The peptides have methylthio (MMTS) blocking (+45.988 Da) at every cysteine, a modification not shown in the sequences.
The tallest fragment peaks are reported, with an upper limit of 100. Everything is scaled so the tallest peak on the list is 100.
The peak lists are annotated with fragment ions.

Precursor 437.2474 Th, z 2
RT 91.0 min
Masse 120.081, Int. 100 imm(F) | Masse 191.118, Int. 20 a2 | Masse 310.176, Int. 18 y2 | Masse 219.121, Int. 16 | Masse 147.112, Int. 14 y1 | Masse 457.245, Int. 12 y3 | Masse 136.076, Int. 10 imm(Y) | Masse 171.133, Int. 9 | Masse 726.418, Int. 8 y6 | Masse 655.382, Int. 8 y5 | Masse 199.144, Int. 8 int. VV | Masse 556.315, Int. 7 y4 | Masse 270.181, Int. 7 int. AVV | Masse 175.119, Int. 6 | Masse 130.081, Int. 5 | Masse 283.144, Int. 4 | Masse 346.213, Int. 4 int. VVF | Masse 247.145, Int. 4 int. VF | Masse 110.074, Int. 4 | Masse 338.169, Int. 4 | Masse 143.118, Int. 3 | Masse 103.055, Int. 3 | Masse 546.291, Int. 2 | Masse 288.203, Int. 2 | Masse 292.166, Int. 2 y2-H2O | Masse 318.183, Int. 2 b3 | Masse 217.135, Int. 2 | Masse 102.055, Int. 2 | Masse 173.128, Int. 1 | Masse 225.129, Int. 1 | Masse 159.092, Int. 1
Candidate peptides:
  FAVVFYK - near certain
Chemical formula: C46H64N8O9
Matched intensity: 77%
Precursor neutral mass: 872.480 Da
Residues whose order the peaks leave open: none

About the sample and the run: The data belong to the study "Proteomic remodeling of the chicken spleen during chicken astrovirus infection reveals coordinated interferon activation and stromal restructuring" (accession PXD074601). The biological source of the sample is Gallus gallus. Conditions of this sample: strain: specific-pathogen-free White Leghorn; material: spleen; time: 4 days post-infection. Enzyme: trypsin. Tandem mass spectra were obtained on Q Exactive.